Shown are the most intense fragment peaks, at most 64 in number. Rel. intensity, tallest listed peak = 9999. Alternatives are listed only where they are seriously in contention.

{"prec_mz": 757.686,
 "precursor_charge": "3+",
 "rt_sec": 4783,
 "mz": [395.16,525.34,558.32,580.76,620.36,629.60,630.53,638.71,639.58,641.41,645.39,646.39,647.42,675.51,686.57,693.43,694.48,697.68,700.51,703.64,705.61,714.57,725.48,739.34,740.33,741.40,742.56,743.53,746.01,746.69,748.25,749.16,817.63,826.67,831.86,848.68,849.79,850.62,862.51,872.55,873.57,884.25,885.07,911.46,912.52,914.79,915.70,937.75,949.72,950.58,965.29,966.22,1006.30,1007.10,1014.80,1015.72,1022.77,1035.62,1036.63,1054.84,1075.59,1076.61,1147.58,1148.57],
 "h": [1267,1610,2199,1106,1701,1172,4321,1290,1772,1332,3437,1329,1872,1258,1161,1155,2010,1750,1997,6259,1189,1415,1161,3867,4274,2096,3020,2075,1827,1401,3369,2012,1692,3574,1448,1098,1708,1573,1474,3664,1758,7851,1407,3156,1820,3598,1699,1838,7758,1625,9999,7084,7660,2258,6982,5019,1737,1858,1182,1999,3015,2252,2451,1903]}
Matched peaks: 395.16 y3 | 558.32 y4 | 645.39 y5 | 872.55 y7 | 1035.62 y8 | 641.41 y10 2+ | 705.61 y11 2+ | 826.67 y13 2+ | 884.25 y14 2+ | 949.72 y15 2+ | 1006.30 y16 2+ | 1054.84 y17 2+ | 703.64 y17 3+ | 620.36 b5 | 862.51 b7 | 700.51 b11 2+ | 646.39 y5 M+1 | 873.57 y7 M+1 | 1036.63 y8 M+1
ID: YPLMN(+0.98)EIKDMYLNSYYGR
Reliability: 95%
Mods: deamidation on N5; Calculated monoisotopic mass: 2270.0388 Da; Explained intensity: 35%; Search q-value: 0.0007; From protein: Aldehyde-alcohol dehydrogenase (adhE1, Q184F6); Neutral mass: 2270.036 Da

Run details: Origin (species): Clostridioides difficile 630. The sample: strain: 630Δerm; material: cells; extract: cytosolic protein fraction; medium: brain heart infusion (BHI) complex medium; time: late exponential phase; internal standard: 15N-labelled cells grown on 15N-CDCM. Enzymatic digestion was performed using trypsin. Acquisition: CID on LTQ Orbitrap Velos. Fragment m/z values are accurate only to about 0.5.